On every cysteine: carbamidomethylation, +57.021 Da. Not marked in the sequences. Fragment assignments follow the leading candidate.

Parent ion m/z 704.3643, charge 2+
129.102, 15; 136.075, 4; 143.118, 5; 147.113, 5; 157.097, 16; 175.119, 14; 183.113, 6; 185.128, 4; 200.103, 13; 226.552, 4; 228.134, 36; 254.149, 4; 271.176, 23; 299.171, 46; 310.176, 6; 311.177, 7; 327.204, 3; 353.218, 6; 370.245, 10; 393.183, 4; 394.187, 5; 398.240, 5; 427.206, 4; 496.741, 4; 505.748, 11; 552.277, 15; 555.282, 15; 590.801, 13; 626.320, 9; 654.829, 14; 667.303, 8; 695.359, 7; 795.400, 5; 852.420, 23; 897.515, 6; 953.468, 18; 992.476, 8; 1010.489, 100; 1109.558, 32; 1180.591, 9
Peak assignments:
| m/z | ion |
|---|---|
| 175.119 | y1 |
| 552.277 | y4 |
| 667.303 | y5 |
| 795.400 | y6 |
| 852.420 | y7 |
| 953.468 | y8 |
| 1010.489 | y9 |
| 505.748 | y9 2+ |
| 1109.558 | y10 |
| 555.282 | y10 2+ |
| 1180.591 | y11 |
| 590.801 | y11 2+ |
| 626.320 | y12 2+ |
| 654.829 | y13 2+ |
| 157.097 | b2 |
| 228.134 | b3 |
| 299.171 | b4 |
| 398.240 | b5 |
| 992.476 | y9-H2O |
| 496.741 | y9-H2O 2+ |
| 129.102 | a2 |
| 271.176 | a4 |
| 370.245 | a5 |
| 695.359 | precursor-H2O 2+ |
| 200.103 | internal-GAA |
Peptide: VGAAVGTGKDTFER
Match probability: 99%
Next best: n/a
PTMs: none | Molecular formula: C60H98N18O21 | Error: -1.0 ppm | Share of listed intensity explained: 86% | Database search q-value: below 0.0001 | Protein match: Inosine-5'-monophosphate dehydrogenase (guaB, H9UAF1) | Protein positions: 238-251 | Termini: one end was not made by the enzyme | Order not fixed by the main ion series: T11-E13

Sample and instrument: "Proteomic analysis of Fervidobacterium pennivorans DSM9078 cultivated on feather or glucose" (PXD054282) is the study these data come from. In terms of species, the sample is from Fervidobacterium pennivorans DSM 9078. Experimental condition: strain: DSM 9078; genome: CP003260. Digestion protease: trypsin. MS/MS acquired on Orbitrap Exploris 480.